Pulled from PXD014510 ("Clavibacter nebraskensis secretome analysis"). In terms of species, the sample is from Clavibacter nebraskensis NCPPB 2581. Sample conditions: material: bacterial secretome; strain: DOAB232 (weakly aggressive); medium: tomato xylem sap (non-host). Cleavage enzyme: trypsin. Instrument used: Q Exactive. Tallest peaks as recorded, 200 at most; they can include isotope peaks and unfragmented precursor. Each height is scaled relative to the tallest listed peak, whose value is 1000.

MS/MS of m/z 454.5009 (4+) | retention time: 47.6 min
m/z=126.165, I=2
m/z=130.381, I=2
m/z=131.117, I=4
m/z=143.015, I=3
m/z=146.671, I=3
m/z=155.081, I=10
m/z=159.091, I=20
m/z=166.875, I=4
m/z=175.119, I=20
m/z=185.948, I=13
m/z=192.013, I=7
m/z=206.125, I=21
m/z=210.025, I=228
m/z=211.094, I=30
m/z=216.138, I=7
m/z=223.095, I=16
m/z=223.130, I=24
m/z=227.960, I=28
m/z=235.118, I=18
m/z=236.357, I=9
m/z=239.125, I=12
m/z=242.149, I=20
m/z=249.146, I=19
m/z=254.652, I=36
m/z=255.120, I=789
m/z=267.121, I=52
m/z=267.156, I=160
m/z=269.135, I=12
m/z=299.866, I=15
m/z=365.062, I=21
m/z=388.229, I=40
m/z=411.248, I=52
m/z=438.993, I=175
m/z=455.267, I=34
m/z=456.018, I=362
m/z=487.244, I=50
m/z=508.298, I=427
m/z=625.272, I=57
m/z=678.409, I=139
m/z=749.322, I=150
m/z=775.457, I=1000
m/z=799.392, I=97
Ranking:
#1 IQFQTHWVPGLPHVR (high)
PTMs: none
Theoretical neutral mass: 1813.9740 Da
Error: +0.3 ppm
Intensity explained: 43%
Backbone bonds with an ion: 6 of 14
Protein match: Uncharacterized protein (CMN_02215, A0AAI9EJU1)
Fragment matches: [(155.081, "int PG"), (159.091, "imm. W"), (175.119, "y1"), (206.125, "y3++"), (235.118, "int PH"), (242.149, "b2"), (254.652, "y4++"), (388.229, "y7++"), (411.248, "y3"), (508.298, "y4"), (678.409, "y6"), (775.457, "y7")]